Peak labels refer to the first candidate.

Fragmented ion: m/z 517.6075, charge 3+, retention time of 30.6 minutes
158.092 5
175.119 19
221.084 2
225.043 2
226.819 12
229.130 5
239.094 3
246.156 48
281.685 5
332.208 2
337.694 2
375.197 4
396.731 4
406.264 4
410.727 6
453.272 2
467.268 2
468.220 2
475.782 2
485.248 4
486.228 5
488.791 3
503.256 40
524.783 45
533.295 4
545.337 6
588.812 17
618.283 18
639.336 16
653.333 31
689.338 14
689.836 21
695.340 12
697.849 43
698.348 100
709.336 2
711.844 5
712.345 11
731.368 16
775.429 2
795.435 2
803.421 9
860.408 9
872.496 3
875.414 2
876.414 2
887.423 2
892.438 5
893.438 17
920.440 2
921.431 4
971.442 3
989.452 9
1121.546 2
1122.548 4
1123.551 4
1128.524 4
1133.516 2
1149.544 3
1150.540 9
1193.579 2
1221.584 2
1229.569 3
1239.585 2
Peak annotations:
158.092 → y1-NH3
175.119 → y1
229.130 → y2-NH3
246.156 → y2
281.685 → b2++
337.694 → b3-NH3++
375.197 → y3
406.264 → b1
410.727 → b4++
467.268 → b5++
485.248 → y4-H2O
486.228 → y4-NH3
503.256 → y4
524.783 → b6++
545.337 → b2-NH3
588.812 → b7++
618.283 → y5
653.333 → b8++
731.368 → y6
803.421 → b4-NH3
860.408 → y7
971.442 → y8-H2O
989.452 → y8
1128.524 → y9-NH3
Candidate: [+304.2071]-TREELDQEAR, probability 0.99
Modifications: a TMTpro tag on the N-terminus
Calculated mass: 1549.8021 Da
Share of listed intensity explained: 48%
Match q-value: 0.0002
Measured neutral mass: 1549.801 Da
Stretches of unproven order: none

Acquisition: Enzyme used for proteolysis: trypsin. Analysis was carried out on Orbitrap Fusion Lumos.